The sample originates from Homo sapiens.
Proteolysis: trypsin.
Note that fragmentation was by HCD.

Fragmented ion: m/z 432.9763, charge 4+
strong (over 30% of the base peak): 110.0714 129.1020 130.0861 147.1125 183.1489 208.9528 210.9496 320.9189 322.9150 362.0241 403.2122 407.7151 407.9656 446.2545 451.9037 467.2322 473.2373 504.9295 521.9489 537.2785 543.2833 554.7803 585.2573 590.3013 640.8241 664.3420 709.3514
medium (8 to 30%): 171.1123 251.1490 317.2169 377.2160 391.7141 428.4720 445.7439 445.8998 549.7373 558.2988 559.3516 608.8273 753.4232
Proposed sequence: TPLHTAAM[+15.9949]HGHLEAVK
Match confidence: near certain, 99%
Modified residues: oxidation on M8
Chemical formula: C75H121N23O22S
Precursor error: -0.9 ppm
Bonds covered: 9 of 15
Protein's organism: Homo sapiens
Neutral mass: 1727.876 Da
Residues the ladder does not order: P2-L3, A7-M8, G10-E13, A14-V15
Assignments:
147.1125	y1
317.2169	y3
753.4232	y7
377.2160	y7²⁺
445.7439	y8²⁺
554.7803	y10²⁺
590.3013	y11²⁺
640.8241	y12²⁺
709.3514	y13²⁺
473.2373	y13³⁺
543.2833	y15³⁺
407.7151	y15⁴⁺
129.1020	y1-H2O
130.0861	y1-NH3
558.2988	y11-CH4SO²⁺
608.8273	y12-CH4SO²⁺
171.1123	a2
428.4720	prec-H2O⁴⁺
251.1490	int. LH
110.0714	imm(H)
407.9656	y15⁴⁺ 13C